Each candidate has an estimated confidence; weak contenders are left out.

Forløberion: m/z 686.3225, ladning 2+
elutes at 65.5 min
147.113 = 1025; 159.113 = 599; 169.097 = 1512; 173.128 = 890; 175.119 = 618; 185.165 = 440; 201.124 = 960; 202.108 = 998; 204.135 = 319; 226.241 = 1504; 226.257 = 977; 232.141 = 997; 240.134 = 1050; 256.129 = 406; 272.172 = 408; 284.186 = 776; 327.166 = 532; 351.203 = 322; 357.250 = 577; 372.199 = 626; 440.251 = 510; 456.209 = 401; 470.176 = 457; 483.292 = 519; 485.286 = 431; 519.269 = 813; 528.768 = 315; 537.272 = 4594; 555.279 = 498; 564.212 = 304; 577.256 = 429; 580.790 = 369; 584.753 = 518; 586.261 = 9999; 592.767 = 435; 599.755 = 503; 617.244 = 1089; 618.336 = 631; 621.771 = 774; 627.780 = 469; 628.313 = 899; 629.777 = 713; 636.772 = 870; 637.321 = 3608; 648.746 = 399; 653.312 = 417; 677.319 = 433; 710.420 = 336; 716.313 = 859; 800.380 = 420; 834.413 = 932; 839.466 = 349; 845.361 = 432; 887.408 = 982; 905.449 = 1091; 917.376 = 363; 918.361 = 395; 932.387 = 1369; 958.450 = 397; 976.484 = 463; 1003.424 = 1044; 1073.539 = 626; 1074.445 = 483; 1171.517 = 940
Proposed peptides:
#1 LSPAASEVFGT[Phospho]GR (0.99)
Modifications: phosphorylation on T11
Molecular formula: C56H91N16O22P
Monoisotopic mass: 1370.6231 Da
Mass error: +5.3 ppm
Share of listed intensity explained: 63%
Bond coverage: 10 of 12
Peak identities: 169.097 -> int(PA) | 173.128 -> a2 | 175.119 -> y1 | 201.124 -> b2 | 232.141 -> y2 | 240.134 -> int(PAA) | 256.129 -> int(SPA) | 327.166 -> int(SPAA) | 351.203 -> b4-H2O | 372.199 -> y4-H3PO4 | 440.251 -> b5 | 456.209 -> int(PAASE) | 470.176 -> y4 | 519.269 -> y5-H3PO4 | 537.272 -> y11-H3PO4++ | 555.279 -> int(PAASEV) | 577.256 -> y11-H2O++ | 580.790 -> y12-H3PO4++ | 586.261 -> y11++ | 617.244 -> y5 | 618.336 -> y6-H3PO4 | 629.777 -> y12++ | 677.319 -> parent-H2O++ | 716.313 -> y6 | 834.413 -> y8-H3PO4 | 845.361 -> y7 | 905.449 -> y9-H3PO4 | 932.387 -> y8 | 976.484 -> y10-H3PO4 | 1003.424 -> y9 | 1073.539 -> y11-H3PO4 | 1171.517 -> y11

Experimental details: Organism: Arabidopsis thaliana. Recorded for this sample: strain: Col-0; genotype: wild type; material: shoot; treatment: abscisic acid (ABA); dose: 50 µM; time: 90 min; extract: phosphopeptide enrichment (HAMMOC). Proteins were subjected to digestion with trypsin. Run on Q Exactive, fragmented with HCD.